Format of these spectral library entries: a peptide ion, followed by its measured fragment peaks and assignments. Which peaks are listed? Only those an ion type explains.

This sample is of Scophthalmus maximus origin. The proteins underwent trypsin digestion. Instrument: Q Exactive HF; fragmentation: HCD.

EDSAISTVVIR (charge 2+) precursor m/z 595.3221
159.076 35 SA internal
175.119 123 y1
201.123 41 IS internal
217.082 58 a2
227.067 75 b2-H2O
245.077 89 b2
288.203 52 y2
314.099 152 b3-H2O
332.109 62 b3
385.135 239 b4-H2O
387.274 67 y3
403.146 103 b4
486.338 59 y4
498.215 37 b5-H2O
587.390 149 y5
674.421 999 y6
787.504 432 y7
858.542 123 y8
Conf.: 0.99

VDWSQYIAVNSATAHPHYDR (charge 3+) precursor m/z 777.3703
136.076 132 imm(Y)
159.092 999 imm(W)
175.119 228 y1
187.108 94 a2
215.103 132 b2
216.098 105 SQ internal
274.119 114 WS internal
302.113 93 DW internal
379.160 89 SQY internal
401.183 126 b3
488.213 88 b4
634.790 293 y11(2+)
687.320 780 y5
719.844 750 y13(2+)
779.334 90 b6
824.380 241 y6
857.918 532 y15(2+)
895.416 152 y7
913.436 149 y16-NH3(2+)
921.948 186 y16(2+)
965.463 409 y17(2+)
996.461 153 y8
1067.511 120 y9
1116.026 88 y19(2+)
1154.538 136 y10
1268.572 240 y11
1367.632 129 y12
1438.678 133 y13
Conf.: 0.99

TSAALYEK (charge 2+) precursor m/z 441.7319
115.087 59 AA-CO internal
129.102 318 y1-H2O
130.086 224 y1-NH3
131.081 116 SA-CO internal
136.076 140 imm(Y)
143.081 273 AA internal
147.113 435 y1
157.133 249 AL-CO internal
159.076 104 SA internal
161.092 868 a2
171.076 327 b2-H2O
185.128 151 AL internal
189.087 485 b2
242.113 193 b3-H2O
256.166 140 AAL internal
258.142 108 y2-H2O
260.124 58 b3
276.156 202 y2
293.114 60 YE internal
343.199 69 SAAL internal
439.218 363 y3
552.303 295 y4
623.340 546 y5
694.378 999 y6
763.401 61 y7-H2O
781.409 515 y7
Conf.: 0.99

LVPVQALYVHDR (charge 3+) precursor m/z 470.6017
110.072 81 imm(H)
136.076 276 imm(Y)
175.119 249 y1
185.165 999 a2
213.160 339 b2
214.107 72 y3(2+)
290.145 66 y2
310.212 345 b3
313.186 69 QAL internal
325.187 208 PVQ internal
345.171 65 y5(2+)
396.225 184 PVQA internal
399.884 484 y10(3+)
427.204 283 y3
492.255 234 y8-H2O(2+)
492.752 375 y8-NH3(2+)
501.260 144 y8(2+)
509.308 93 PVQAL internal
526.274 203 y4
550.799 123 y9(2+)
599.322 161 y10(2+)
689.335 419 y5
802.420 227 y6
873.460 374 y7
984.496 88 y8-NH3
1001.515 386 y8
Conf.: 0.99

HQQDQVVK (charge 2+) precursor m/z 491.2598
110.071 999 imm(H)
129.102 554 y1-H2O
130.086 324 y1-NH3
147.113 661 y1
246.182 192 y2
266.126 275 b2
509.205 202 b4
637.275 315 b5
716.402 166 y6
736.340 445 b6
844.453 192 y7
Conf.: 0.99